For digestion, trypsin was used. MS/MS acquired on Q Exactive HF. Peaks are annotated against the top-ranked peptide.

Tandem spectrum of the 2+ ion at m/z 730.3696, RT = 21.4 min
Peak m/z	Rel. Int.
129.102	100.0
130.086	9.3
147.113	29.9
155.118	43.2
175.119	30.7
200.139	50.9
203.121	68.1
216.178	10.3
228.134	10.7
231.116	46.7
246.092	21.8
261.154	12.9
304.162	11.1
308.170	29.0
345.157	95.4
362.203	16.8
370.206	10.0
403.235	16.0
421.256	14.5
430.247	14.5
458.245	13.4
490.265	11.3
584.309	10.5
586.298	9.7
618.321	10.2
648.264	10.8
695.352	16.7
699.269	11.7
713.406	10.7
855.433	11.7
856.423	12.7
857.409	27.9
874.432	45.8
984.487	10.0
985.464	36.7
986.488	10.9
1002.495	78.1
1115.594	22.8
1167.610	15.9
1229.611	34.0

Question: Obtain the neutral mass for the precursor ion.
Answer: The neutral mass is 1458.725 Da, from (m/z − 1.00728) × 2.

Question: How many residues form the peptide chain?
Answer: 12 amino acid residues.

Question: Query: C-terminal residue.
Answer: Lysine, written K.

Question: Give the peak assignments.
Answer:
147.113: y1
261.154: y2
362.203: y3
490.265: y4
618.321: y5
874.432: y7
1002.495: y8
1115.594: y9
1229.611: y10
231.116: b2
345.157: b3
458.245: b4
586.298: b5
129.102: y1-H2O
130.086: y1-NH3
856.423: y7-H2O
857.409: y7-NH3
984.487: y8-H2O
985.464: y8-NH3
203.121: a2
430.247: a4
200.139: internal-NI-CO
228.134: internal-NI
246.092: internal-MN
370.206: internal-IQQ

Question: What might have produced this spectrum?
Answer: VMNIQQQQQTNK [firm, 99%]